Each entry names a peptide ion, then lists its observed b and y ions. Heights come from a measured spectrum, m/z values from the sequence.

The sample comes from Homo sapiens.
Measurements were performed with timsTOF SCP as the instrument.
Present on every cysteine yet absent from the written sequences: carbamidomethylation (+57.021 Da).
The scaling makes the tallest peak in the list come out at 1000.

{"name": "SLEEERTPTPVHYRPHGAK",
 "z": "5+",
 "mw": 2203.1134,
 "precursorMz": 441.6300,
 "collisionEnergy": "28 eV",
 "ms2": [[218.150, 540, "y2"], [412.230, 547, "y4"], [483.257, 927, "y8++"], [509.283, 693, "y5"], [532.791, 825, "y9++"], [581.317, 621, "y10++"], [620.314, 1000, "b11++"], [631.841, 686, "y11++"], [665.384, 503, "y6"], [680.368, 832, "y12++"], [828.448, 788, "y7"], [965.482, 540, "b16++"], [965.506, 95, "y8"], [1064.575, 547, "y9"]]}

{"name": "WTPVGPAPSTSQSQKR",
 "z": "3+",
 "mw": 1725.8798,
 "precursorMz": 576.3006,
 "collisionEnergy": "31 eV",
 "ms2": [[367.201, 857, "y6++"], [461.241, 80, "y8++"], [509.767, 919, "y9++"], [622.323, 1000, "y12++"], [646.363, 652, "y5"], [709.367, 464, "b7"], [720.384, 786, "y14++"]]}

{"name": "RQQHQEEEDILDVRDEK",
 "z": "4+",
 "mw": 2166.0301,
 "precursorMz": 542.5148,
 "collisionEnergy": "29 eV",
 "ms2": [[274.145, 328, "y4++"], [276.155, 602, "y2"], [285.167, 449, "b2"], [323.680, 1000, "y5++"], [339.675, 595, "b5++"], [381.193, 500, "y6++"], [391.182, 427, "y3"], [404.196, 770, "b6++"], [413.226, 310, "b3"], [437.735, 525, "y7++"], [468.718, 569, "b7++"], [494.277, 464, "y8++"], [533.239, 266, "b8++"], [547.283, 190, "y4"], [550.284, 989, "b4"], [551.791, 500, "y9++"], [590.753, 580, "b9++"], [616.312, 354, "y10++"], [646.352, 328, "y5"], [647.295, 347, "b10++"], [678.343, 318, "b5"], [680.833, 343, "y11++"], [745.354, 387, "y12++"], [761.350, 387, "b12++"], [761.379, 872, "y6"], [807.386, 281, "b6"], [809.384, 307, "y13++"], [874.463, 478, "y7"], [1065.471, 219, "b8"], [1180.498, 153, "b9"], [1293.582, 168, "b10"]]}

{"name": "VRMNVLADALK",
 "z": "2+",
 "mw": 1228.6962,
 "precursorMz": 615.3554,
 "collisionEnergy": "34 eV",
 "ms2": [[256.177, 147, "b2"], [260.197, 171, "y2"], [331.234, 470, "y3"], [387.217, 198, "b3"], [446.261, 316, "y4"], [501.260, 201, "b4"], [517.298, 117, "y5"], [600.329, 476, "b5"], [630.382, 153, "y6"], [713.413, 303, "b6"], [729.451, 113, "y7"], [784.450, 239, "b7"], [843.493, 104, "y8"], [899.477, 1000, "b8"], [970.514, 512, "b9"], [974.534, 101, "y9"], [1083.598, 174, "b10"]]}